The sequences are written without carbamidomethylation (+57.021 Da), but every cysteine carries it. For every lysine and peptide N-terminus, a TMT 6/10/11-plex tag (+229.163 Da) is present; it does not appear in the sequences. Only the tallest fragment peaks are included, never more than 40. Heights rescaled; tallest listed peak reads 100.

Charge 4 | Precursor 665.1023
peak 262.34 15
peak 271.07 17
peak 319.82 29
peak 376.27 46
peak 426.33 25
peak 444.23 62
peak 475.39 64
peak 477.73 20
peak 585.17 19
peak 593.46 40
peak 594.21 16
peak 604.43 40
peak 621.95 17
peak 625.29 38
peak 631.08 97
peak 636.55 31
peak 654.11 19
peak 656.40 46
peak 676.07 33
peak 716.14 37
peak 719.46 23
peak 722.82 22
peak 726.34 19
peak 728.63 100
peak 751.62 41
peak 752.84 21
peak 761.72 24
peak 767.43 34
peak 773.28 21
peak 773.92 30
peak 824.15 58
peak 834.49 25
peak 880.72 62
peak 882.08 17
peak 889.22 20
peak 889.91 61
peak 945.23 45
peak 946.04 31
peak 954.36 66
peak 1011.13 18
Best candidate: ITPPIEMTDADLVVQYEVK and a calcium ion in place of two protons (+37.947 Da), position not fixed by the fragments
ID confidence: 90%
Alternatives: -
Protein match: Calnexin (PAPYR_413, A0ABQ8UVM9) | Taxon: Paratrimastix pyriformis | Observed mass: 2656.380 Da
Interpreted peaks:
b4(2+)	319.82
y1	376.27
b2-H2O	426.33
b2	444.23
y2	475.39
y3	604.43
y10(2+)	716.14
b11(2+)	726.34
b5	751.62
y4	767.43
y11(2+)	773.28
y12(2+)	824.15
b6	880.72
b14(2+)	882.08
y13(2+)	889.91
y14(2+)	954.36

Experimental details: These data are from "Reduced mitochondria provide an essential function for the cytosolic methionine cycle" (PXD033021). Sample from Paratrimastix pyriformis. Conditions of this sample: material: cells; tmt channels: differential centrifugation subcellular fractions (LOPIT). Protease: trypsin. Run on Orbitrap Fusion, fragmented with CID. Fragments were measured at unit resolution, so match them within 0.5 m/z.